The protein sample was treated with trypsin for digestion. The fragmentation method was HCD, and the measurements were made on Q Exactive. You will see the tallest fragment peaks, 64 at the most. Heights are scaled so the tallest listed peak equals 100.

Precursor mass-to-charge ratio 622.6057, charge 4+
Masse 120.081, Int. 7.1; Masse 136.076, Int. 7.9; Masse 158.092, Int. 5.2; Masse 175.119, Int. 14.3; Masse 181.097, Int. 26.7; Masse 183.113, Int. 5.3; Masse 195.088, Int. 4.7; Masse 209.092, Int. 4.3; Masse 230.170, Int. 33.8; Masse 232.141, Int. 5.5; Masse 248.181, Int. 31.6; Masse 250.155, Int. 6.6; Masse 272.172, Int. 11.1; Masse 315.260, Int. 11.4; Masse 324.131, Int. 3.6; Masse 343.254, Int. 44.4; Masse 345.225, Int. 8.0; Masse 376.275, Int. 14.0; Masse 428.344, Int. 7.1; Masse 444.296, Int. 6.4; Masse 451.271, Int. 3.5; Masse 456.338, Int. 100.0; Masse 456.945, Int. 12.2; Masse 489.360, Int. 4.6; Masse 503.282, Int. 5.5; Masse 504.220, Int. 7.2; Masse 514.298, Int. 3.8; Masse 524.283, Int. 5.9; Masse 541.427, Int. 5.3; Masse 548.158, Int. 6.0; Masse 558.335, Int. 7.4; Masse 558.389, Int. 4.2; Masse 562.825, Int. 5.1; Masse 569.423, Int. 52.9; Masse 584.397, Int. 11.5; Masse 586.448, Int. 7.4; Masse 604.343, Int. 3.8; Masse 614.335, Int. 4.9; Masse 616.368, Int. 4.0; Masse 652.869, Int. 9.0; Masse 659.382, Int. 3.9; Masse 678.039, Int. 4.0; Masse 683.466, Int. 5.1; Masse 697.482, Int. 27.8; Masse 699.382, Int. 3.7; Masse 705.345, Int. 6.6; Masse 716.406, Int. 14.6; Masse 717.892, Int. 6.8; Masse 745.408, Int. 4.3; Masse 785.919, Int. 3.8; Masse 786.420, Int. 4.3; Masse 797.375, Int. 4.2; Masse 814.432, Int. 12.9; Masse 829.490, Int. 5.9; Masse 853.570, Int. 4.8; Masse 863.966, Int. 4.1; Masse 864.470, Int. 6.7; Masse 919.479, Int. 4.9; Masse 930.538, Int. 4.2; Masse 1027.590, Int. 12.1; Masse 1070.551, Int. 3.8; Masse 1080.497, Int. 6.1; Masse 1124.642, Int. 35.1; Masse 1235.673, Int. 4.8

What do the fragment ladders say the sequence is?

Taking the precursor at m/z 622.6057 with its charge of 4+, we get a neutral mass of 2486.394 Da.

Start at 19.018 (water plus a proton) and follow the y series from the C-terminus:
y1 175.119: +156.101 = R
y2 232.141: +57.022 = G
y3 345.225: +113.084 = L/I
y4 444.296: +99.071 = V
y5 558.335: +114.039 = N
y6 659.382: +101.047 = T
y7 716.406: +57.024 = G
y8 829.490: +113.084 = L/I
y9 930.538: +101.048 = T
y10 1027.590: +97.052 = P
y11 1124.642: +97.052 = P
Final y -> MH+: 1362.76 = a stretch of undetermined residues

b ladder from the N-terminus, baseline proton = 1.007:
b1 343.254: +342.247 = L/I with the terminal +229.16
b2 456.338: +113.084 = L/I
b3 569.423: +113.085 = L/I
b4 697.482: +128.059 = Q
b ion 853.570: +156.088 = possibly R, or G + V

Between the cleavages of b 853.570 and y 1124.642, by the precursor mass: 510.20 = a stretch of undetermined residues

Reading, N- to C-terminus: [TMT6plex]-LLLQ[156.088 Da][510.20 Da]PPTLGTNVLGR (unresolved stretches are given as masses). Leu and Ile weigh the same, so both are written L.

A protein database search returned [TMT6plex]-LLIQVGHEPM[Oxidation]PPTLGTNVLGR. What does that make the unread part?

156.088 = VG (calculated 156.090)
510.20 = HEPM[Oxidation] (calculated 510.190)
The peptide's calculated mass is 2486.388 Da.

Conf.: 99%
Matched peaks: 158.092 -> y1-NH3; 175.119 -> y1; 195.088 -> internal GH; 230.170 -> whole tag; 232.141 -> y2; 315.260 -> a1; 324.131 -> internal GHE; 343.254 -> b1; 345.225 -> y3; 428.344 -> a2; 444.296 -> y4; 456.338 -> b2; 514.298 -> y10²⁺; 541.427 -> a3; 558.335 -> y5; 562.825 -> y11²⁺; 569.423 -> b3; 659.382 -> y6; 697.482 -> b4; 699.382 -> y7-NH3; 716.406 -> y7; 829.490 -> y8; 853.570 -> b6; 930.538 -> y9; 1027.590 -> y10; 1124.642 -> y11